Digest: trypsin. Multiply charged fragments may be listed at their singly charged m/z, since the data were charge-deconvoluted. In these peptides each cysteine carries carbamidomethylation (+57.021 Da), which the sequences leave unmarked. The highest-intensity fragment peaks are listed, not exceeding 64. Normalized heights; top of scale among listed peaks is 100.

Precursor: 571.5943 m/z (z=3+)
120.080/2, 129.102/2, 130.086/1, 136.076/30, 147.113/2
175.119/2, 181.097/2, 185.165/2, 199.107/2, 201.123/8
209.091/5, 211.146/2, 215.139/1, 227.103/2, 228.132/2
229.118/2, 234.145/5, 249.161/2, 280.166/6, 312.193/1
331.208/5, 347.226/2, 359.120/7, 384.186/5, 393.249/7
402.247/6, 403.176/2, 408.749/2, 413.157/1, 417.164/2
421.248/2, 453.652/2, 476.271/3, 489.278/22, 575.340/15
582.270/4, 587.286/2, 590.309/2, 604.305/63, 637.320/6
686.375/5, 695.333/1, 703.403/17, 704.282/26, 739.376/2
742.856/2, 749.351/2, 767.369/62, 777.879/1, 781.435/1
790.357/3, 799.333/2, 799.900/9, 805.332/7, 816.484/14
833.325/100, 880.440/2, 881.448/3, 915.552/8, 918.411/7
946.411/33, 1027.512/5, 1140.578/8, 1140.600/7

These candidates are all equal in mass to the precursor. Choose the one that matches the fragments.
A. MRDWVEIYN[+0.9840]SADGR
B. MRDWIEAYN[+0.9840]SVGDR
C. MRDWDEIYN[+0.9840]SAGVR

Answer: C, MRDWDEIYN[+0.9840]SAGVR. b and y ions matched to peaks: 2 for A, 2 for B and 12 for C.

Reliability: 0.99
Ions assigned:
b6	833.33
y6	604.31
y7	767.37
b7	946.41
Imm-Y	136.08
b5	704.28
y5	489.28
a6	805.33
a7	918.41
y4	402.25
y3	331.21
y7^2	384.19
y1	175.12
b6^2	417.16
b3	403.18
y7-18	749.35
int(AGV)	228.13